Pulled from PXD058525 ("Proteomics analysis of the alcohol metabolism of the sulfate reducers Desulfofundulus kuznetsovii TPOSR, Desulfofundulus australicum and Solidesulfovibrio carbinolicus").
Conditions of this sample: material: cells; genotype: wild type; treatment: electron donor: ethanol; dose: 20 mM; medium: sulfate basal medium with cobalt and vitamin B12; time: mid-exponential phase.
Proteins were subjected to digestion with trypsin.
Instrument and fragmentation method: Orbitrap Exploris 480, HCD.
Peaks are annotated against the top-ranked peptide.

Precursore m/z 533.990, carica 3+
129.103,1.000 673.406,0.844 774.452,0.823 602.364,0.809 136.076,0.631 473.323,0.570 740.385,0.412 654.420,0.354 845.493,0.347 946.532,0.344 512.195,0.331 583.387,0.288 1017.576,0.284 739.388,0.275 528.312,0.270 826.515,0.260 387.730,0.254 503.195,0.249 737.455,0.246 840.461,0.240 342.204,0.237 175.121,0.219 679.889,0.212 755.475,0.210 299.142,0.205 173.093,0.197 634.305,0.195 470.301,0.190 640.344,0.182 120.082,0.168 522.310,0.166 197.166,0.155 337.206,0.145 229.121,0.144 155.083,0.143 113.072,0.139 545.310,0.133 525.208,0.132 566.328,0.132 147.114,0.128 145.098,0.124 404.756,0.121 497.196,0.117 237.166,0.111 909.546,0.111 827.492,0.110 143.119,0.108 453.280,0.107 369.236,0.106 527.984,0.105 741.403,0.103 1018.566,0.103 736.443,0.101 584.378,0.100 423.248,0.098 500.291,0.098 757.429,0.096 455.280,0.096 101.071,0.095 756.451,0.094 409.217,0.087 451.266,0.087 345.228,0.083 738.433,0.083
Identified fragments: 147.114 y1+, 473.323 y4+, 237.166 y4++, 602.364 y5+, 673.406 y6+, 337.206 y6++, 774.452 y7+, 387.730 y7++, 845.493 y8+, 423.248 y8++, 946.532 y9+, 1017.576 y10+, 679.889 y13++, 470.301 b4+, 583.387 b5+, 654.420 b6+, 755.475 b7+, 826.515 b8+, 129.103 y1-H2O+, 757.429 y7-NH3+, 500.291 y10-H2O++, 737.455 b7-H2O+, 369.236 b7-H2O++, 404.756 b8-H2O++, 909.546 b9-H2O+, 455.280 b9-H2O++, 527.984 precursor-H2O+++, 528.312 precursor-NH3+++, 145.098 AT-CO internal, 155.083 AT-H2O internal, 173.093 AT internal, 229.121 ID internal, 342.204 IDL internal
Proposed peptide: KIDLIATATAEGIRK
Estimated probability: 99%
Other candidates: n/a
Modifications: none
Molecular formula: C70H126N20O22
Share of listed intensity explained: 64%
Bond coverage: 10 of 14
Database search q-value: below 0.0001
Observed mass: 1598.948 Da